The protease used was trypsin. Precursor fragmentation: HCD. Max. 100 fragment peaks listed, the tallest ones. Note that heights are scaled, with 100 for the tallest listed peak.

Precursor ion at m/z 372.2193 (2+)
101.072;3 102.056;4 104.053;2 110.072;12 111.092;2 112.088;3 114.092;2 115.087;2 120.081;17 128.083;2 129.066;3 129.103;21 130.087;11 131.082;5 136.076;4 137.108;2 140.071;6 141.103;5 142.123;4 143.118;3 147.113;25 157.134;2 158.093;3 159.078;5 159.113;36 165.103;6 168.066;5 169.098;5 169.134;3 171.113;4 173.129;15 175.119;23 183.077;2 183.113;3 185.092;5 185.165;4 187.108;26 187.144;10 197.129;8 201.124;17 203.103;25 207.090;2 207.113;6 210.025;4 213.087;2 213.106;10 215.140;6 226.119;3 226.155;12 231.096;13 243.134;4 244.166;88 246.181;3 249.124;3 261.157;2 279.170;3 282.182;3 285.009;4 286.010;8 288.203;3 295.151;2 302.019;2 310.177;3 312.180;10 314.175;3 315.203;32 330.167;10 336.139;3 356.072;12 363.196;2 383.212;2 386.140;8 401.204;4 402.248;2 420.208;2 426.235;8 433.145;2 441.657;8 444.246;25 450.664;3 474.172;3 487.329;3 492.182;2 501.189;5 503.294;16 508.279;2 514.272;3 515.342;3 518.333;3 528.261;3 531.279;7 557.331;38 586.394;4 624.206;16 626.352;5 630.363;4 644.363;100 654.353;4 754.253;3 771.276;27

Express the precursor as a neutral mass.
742.424 Da, from (m/z − 1.00728) × 2.

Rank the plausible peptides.
  VSIEAPK [99%]

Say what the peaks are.
147.113 y1; 244.166 y2; 315.203 y3; 444.246 y4; 557.331 y5; 279.170 y5++; 644.363 y6; 187.108 b2; 129.103 y1-H2O; 130.087 y1-NH3; 226.155 y2-H2O; 426.235 y4-H2O; 626.352 y6-H2O; 314.175 y6-NH3++; 169.098 b2-H2O; 282.182 b3-H2O; 159.113 a2; 173.129 SI-CO internal; 183.113 SI-H2O internal; 201.124 SI internal; 215.140 IE-CO internal; 243.134 IE internal; 330.167 SIE internal; 401.204 SIEA internal; 102.056 Imm-E

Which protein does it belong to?
Titin (TTN, Q8WZ42), residues 10632 to 10638.